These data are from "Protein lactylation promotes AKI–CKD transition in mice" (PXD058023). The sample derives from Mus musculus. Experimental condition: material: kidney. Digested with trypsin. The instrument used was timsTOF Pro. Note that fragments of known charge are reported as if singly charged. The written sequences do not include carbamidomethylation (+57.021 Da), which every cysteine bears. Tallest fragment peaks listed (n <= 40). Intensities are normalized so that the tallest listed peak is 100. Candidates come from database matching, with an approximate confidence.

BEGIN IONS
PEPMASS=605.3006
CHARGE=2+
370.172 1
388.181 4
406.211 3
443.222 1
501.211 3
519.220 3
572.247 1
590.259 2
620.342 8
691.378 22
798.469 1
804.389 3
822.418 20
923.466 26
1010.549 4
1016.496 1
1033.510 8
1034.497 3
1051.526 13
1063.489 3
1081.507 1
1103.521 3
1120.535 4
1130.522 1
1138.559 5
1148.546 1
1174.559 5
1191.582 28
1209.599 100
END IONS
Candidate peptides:
1) ASQTMAK(hib)CVK | 90%
PTMs: hydroxyisobutyrylation on K7
Precursor error: -2.2 ppm
Share of listed intensity explained: 82%
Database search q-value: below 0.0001
Neutral mass: 1208.587 Da
Residues the ladder does not order: C8-V9
Fragment annotation: y_3 (406.211), y_4 (620.342), y_5 (691.378), y_6 (822.418), y_7 (923.466), y_8 (1051.526), y_9 (1138.559), b_4 (388.181), b_5 (519.220), b_6 (590.259), b_7 (804.389), b_9 (1063.489), y_8-H2O (1033.510), y_8-NH3 (1034.497), b_4-H2O (370.172), b_5-H2O (501.211), b_6-H2O (572.247), p (1209.599)